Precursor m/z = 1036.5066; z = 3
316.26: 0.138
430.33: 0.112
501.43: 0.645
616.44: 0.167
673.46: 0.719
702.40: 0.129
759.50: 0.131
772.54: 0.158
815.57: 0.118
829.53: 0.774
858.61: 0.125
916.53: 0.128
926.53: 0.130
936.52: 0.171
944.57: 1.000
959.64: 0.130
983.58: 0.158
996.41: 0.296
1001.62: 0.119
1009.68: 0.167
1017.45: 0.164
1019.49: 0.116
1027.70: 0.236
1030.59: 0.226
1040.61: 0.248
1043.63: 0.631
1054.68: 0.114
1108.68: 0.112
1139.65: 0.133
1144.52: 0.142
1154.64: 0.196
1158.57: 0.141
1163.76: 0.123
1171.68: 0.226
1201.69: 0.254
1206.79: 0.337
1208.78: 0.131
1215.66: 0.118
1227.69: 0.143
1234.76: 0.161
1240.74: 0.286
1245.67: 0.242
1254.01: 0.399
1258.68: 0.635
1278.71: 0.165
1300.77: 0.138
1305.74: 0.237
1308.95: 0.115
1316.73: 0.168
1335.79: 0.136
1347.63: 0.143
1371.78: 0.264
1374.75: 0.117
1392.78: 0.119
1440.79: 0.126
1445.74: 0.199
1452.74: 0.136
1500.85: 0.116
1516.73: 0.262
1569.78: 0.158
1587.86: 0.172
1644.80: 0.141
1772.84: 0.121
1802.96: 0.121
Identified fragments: y4 (430.33), y5 (501.43), y6 (616.44), y7 (673.46), y8 (772.54), y9 (829.53), y10 (944.57), y11 (1043.63), y12 (1171.68), y13 (1258.68), y14 (1371.78), y15 (1500.85), y16 (1587.86), y17(2+) (858.61), y18 (1802.96), y23(2+) (1144.52), y24(2+) (1208.78), y26(2+) (1308.95), b9 (936.52), b11 (1163.76), b12 (1234.76), b13 (1305.74), b14 (1392.78), y10-18 (926.53), y12-17 (1154.64), y13-18 (1240.74), y28-18(2+) (1445.74), b10-18 (1017.45), b14-18 (1374.75), parent-18(3+) (1030.59)
Possible sequences:
  AAGYETVEDVKAASQSELSQVDGVGN(deam)ALAAR, probability 98%
Modifications: deamidation on N26; Calculated mass: 3106.5055 Da; Order not shown by the fragments: A1-E5, T6-V7, V10-K11, L28-R31

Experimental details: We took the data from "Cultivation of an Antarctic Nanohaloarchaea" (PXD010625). Recorded for this sample: run type: fraction series; organism: Candidatus Nanohaloarchaeum antarcticus with Halorubrum lacusprofundi (enrichment co-culture); material: cells (whole cell protein extract); extract: SDS-PAGE gel slice, in-gel trypsin digest; fraction: gel slice below 52 kDa. Digestion of the proteins employed trypsin. MS instrument: Orbitrap Fusion Lumos. Fragment masses are of low resolution, good to about 0.5 m/z.